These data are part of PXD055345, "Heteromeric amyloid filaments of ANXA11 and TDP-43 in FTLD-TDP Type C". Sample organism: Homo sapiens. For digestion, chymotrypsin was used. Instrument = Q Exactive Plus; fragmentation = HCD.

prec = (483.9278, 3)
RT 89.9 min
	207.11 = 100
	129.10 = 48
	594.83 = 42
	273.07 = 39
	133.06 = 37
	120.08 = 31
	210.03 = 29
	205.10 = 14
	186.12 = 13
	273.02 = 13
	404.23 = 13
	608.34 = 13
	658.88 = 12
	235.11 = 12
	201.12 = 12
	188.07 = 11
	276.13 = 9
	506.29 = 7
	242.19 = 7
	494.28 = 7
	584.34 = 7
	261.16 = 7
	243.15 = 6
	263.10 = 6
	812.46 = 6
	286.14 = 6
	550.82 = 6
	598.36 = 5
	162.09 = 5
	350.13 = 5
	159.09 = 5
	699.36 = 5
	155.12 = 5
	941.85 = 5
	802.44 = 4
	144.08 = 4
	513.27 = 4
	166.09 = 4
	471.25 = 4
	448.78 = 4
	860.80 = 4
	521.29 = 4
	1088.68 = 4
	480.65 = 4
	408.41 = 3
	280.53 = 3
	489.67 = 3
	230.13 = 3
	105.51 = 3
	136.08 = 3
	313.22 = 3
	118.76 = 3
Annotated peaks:
y1 +W: 205.10
y2 +A: 276.13
y3 +K: 404.23
y7: 802.44
y9++ +GK: 494.28
y10++ +L: 550.82
y11++ +D: 608.34
b2 +SF: 235.11
b3 +D: 350.13
a2: 207.11
int(DLG): 286.14
int(IKA): 313.22
immonium F: 120.08
immonium W: 159.09
Rank 1: SFDLGKGEVIKAW (99%)
Modifications: none | Elemental formula: C68H104N16O19 | Theoretical neutral mass: 1448.7664 Da | Mass error: -3.3 ppm | Explained intensity: 37% | Protein: Peptidyl-prolyl cis-trans isomerase FKBP4 (FKBP4, Q02790) | Protein's organism: Homo sapiens | Order taken from the database: S1-F2, G5-K6, G7-I10